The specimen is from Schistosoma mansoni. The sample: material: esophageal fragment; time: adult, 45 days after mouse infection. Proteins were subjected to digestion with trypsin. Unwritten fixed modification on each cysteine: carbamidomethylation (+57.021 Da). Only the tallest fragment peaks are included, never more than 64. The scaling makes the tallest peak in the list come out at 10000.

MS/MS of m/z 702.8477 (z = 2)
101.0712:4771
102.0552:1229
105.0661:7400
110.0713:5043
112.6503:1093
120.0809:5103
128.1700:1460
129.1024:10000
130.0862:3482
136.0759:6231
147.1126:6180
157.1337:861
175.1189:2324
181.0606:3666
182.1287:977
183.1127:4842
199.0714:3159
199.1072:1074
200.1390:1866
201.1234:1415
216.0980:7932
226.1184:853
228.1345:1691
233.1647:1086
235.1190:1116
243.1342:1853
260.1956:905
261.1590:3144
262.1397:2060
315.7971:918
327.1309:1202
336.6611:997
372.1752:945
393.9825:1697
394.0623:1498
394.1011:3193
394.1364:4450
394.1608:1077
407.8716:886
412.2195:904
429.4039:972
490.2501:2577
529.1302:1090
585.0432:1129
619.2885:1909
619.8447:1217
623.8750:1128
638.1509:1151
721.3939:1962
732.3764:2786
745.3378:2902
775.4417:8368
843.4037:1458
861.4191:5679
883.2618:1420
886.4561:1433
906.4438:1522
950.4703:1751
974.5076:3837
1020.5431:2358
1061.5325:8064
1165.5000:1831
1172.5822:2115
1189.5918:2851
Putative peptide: SQQSLELEVEDK 0.99
Formula: C58H97N15O25 | Precursor error: +2.0 ppm | Bond coverage: 9 of 11 | Protein's organism: Schistosoma mansoni | Precursor neutral mass: 1403.681 Da | Order not shown by the fragments: S1-Q2, V9-E10
Marked peaks:
101.0712:4771 <Q immonium>
102.0552:1229 <E immonium>
105.0661:7400 <unknown>
110.0713:5043 <unknown>
112.6503:1093 <unknown>
120.0809:5103 <unknown>
128.1700:1460 <unknown>
129.1024:10000 <y1-H2O>
130.0862:3482 <y1-NH3>
136.0759:6231 <unknown>
147.1126:6180 <y1>
157.1337:861 <unknown>
175.1189:2324 <unknown>
181.0606:3666 <unknown>
182.1287:977 <unknown>
183.1127:4842 <unknown>
199.0714:3159 <b2-NH3>
199.1072:1074 <unknown>
200.1390:1866 <unknown>
201.1234:1415 <unknown>
216.0980:7932 <b2>
226.1184:853 <unknown>
228.1345:1691 <unknown>
233.1647:1086 <unknown>
235.1190:1116 <unknown>
243.1342:1853 <unknown>
260.1956:905 <unknown>
261.1590:3144 <unknown>
262.1397:2060 <y2>
315.7971:918 <unknown>
327.1309:1202 <b3-NH3>
336.6611:997 <unknown>
372.1752:945 <ELE internal>
393.9825:1697 <unknown>
394.0623:1498 <unknown>
394.1011:3193 <unknown>
394.1364:4450 <unknown>
394.1608:1077 <unknown>
407.8716:886 <unknown>
412.2195:904 <unknown>
429.4039:972 <unknown>
490.2501:2577 <y4>
529.1302:1090 <unknown>
585.0432:1129 <unknown>
619.2885:1909 <y5>
619.8447:1217 <unknown>
623.8750:1128 <unknown>
638.1509:1151 <unknown>
721.3939:1962 <unknown>
732.3764:2786 <y6>
745.3378:2902 <unknown>
775.4417:8368 <unknown>
843.4037:1458 <y7-H2O>
861.4191:5679 <y7>
883.2618:1420 <unknown>
886.4561:1433 <unknown>
906.4438:1522 <unknown>
950.4703:1751 <unknown>
974.5076:3837 <y8>
1020.5431:2358 <unknown>
1061.5325:8064 <y9>
1165.5000:1831 <unknown>
1172.5822:2115 <unknown>
1189.5918:2851 <y10>